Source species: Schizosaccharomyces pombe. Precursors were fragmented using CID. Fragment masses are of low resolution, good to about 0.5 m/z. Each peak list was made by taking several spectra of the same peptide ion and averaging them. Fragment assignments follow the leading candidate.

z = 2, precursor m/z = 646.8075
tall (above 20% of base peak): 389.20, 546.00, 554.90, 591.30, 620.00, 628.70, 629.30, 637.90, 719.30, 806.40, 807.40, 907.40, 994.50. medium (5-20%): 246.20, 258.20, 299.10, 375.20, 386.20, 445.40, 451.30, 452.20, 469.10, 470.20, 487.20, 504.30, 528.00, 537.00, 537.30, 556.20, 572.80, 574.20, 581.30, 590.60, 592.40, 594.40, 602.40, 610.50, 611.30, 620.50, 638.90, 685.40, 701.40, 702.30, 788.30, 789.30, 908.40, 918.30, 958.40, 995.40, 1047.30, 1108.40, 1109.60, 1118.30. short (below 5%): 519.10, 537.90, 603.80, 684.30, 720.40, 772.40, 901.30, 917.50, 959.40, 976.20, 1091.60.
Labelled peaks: 246.20 -> y2, 375.20 -> y3, 504.30 -> y4, 591.30 -> y5, 719.30 -> y6, 806.40 -> y7, 907.40 -> y8, 994.50 -> y9, 1108.40 -> y10, 554.90 -> y10 2+, 590.60 -> y11 2+, 299.10 -> b3, 386.20 -> b4, 918.30 -> b9, 701.40 -> y6-H2O, 788.30 -> y7-H2O, 546.00 -> y10-H2O 2+, 556.20 -> b6-H2O, 684.30 -> b7-H2O, 685.40 -> b7-NH3, 772.40 -> b8-NH3, 487.20 -> b5 or y4-NH3, 702.30 -> b7 or y6-NH3, 637.90 -> precursor-H2O 2+, 592.40 -> y5 13C, 720.40 -> y6 13C, 807.40 -> y7 13C, 908.40 -> y8 13C, 995.40 -> y9 13C, 1109.60 -> y10 13C
ID: LANSTSQSEEAR
Match confidence: 0.99
Modified residues: none; Formula: C50H85N17O23; Calculated mass: 1291.6004 Da; Source protein: Probable asparagine synthetase [glutamine-hydrolyzing] (asn1, P78753); Protein positions: 256-267; Organism: Schizosaccharomyces pombe; Stretches of unproven order: A11-R12